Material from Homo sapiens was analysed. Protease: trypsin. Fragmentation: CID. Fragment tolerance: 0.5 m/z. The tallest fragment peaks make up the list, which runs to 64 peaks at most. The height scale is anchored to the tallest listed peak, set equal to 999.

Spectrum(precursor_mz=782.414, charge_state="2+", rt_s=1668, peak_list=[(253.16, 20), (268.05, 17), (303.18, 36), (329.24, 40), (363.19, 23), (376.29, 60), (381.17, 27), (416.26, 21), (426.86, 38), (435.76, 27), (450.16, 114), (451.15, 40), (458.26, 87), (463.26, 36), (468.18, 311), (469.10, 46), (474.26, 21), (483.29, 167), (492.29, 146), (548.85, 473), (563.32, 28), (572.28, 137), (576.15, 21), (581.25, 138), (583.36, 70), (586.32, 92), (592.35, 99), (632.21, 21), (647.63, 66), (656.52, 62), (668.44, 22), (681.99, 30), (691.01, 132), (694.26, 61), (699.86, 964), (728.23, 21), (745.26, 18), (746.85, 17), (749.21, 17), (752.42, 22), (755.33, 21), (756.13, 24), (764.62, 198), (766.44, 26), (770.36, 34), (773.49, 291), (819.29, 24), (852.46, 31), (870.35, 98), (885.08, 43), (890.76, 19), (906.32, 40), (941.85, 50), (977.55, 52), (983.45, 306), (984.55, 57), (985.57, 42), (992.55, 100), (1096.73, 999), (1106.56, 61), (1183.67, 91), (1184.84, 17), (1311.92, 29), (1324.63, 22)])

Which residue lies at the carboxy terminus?
It is phenylalanine (F).

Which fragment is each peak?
{"y2 +SF": 253.16, "y3 +Q": 381.17, "y4 +S": 468.18, "y5 +I": 581.25, "y6 +L": 694.26, "y9 +PNS": 992.55, "y10 +N": 1106.56, "b1 +(+229.16)-V": 329.24, "b2 +E": 458.26, "b3 +N": 572.28, "b6 +PNS": 870.35, "b7 +L": 983.45, "b8 +I": 1096.73, "b9 +S": 1183.67, "y3-H2O": 363.19, "y4-H2O": 450.16, "y5-H2O": 563.32, "b5-NH3": 766.44, "b6-H2O": 852.46, "a5": 755.33, "precursor-H2O²⁺": 773.49, "y4 isotope": 469.10, "b7 isotope": 984.55, "b9 isotope": 1184.84}

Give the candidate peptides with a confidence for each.
(+229.16)-VENPNSLISQSF, probability 99%

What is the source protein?
Ankyrin-3 (ANK3, Q12955), residues 4124 to 4135.